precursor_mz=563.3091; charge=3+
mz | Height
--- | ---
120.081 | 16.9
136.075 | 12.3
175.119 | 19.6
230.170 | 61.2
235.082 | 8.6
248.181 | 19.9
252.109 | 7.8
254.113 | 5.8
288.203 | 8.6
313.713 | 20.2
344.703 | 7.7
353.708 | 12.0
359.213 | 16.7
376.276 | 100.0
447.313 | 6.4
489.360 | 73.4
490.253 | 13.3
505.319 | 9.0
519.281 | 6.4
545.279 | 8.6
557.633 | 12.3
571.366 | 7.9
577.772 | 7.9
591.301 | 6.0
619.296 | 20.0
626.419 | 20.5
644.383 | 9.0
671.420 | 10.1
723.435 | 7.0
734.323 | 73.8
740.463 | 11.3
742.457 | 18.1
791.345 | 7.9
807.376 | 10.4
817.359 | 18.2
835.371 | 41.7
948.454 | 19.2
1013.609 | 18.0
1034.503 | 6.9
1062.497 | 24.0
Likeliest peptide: (tmt)-EMEDTLNHLK(tmt)
Reliability: very high, 99%
PTMs: a TMT 6/10/11-plex tag on the N-terminus and a TMT 6/10/11-plex tag on K10
Molecular formula: C67[13C]8H124N16[15N]2O23S
Precursor mass error: +2.3 ppm
Matched intensity: 72%
Source protein: Insulin-like growth factor-binding protein 3 (Igfbp3, P15473)
Residues: 217-226
Species: Rattus norvegicus
Assignments: 230.170: whole tag, 252.109: int NH, 313.713: y3(2+), 359.213: b1, 376.276: y1, 489.360: y2, 490.253: b2, 557.633: prec-NH3(3+), 591.301: a3, 619.296: b3, 626.419: y3, 723.435: y4-NH3, 734.323: b4, 740.463: y4, 807.376: a5, 817.359: b5-H2O, 835.371: b5, 948.454: b6, 1034.503: a7, 1062.497: b7

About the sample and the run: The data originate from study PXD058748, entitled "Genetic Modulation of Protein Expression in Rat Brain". Origin (species): Rattus norvegicus. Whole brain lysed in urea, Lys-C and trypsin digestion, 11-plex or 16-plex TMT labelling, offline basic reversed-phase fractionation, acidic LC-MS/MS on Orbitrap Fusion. For digestion, trypsin was used. Fragmentation was carried out by HCD, with Orbitrap Fusion as the instrument.